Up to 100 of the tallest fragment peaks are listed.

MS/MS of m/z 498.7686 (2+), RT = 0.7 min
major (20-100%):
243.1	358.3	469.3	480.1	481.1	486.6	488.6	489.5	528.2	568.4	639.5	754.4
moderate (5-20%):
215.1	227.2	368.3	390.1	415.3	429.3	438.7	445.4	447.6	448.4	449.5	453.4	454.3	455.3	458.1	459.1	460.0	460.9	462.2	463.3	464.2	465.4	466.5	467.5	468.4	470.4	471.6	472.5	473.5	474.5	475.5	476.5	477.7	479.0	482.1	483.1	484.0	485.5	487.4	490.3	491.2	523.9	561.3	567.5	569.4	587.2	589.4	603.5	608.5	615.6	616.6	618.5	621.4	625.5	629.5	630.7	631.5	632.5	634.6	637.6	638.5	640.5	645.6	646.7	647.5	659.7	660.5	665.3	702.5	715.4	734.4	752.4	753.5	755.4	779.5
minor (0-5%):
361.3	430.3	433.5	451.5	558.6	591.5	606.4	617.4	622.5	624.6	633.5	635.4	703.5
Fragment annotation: 368.3 is y3+ +VLH, 469.3 is y4+ +T, 568.4 is y5+ +V, 639.5 is y6+ +A, 754.4 is y7+ +D, 243.1 is b2+ +LE, 358.3 is b3+ +D, 429.3 is b4+ +A, 528.2 is b5+ +V, 621.4 is y6-H2O+, 215.1 is a2+, 489.5 is precursor-H2O++, 430.3 is b4+ M+1, 470.4 is y4+ M+1, 569.4 is y5+ M+1, 622.5 is y6-H2O+ M+1, 640.5 is y6+ M+1, 755.4 is y7+ M+1
What it could be:
1. LEDAVTVLH, 0.99
Mods: none; Elemental formula: C44H73N11O15; Monoisotopic mass: 995.5288 Da; Mass error: -6.1 ppm; Intensity explained: 36%; Cleavages seen: 5 of 8; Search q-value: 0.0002; Measured neutral mass: 995.523 Da; Order taken from the database: L1-E2, V7-H9

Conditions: The study profiles the proteome of Salmonella enterica serovar Typhimurium cells infected with the giant phage SPN3US. It compares them with an uninfected culture at 20 minutes post infection. Each sample's gel lane was cut into six slices that were analysed separately. Cells pelleted and boiled in SDS buffer; SDS-PAGE with six gel slices per lane; TCEP reduction, iodoacetamide alkylation, trypsin digestion; label-free HPLC-ESI-MS/MS on an LTQ Orbitrap Velos Pro. The protein sample was treated with trypsin for digestion. Spectra were acquired on LTQ Orbitrap Velos. MS2 resolution: low (0.5 m/z tolerance).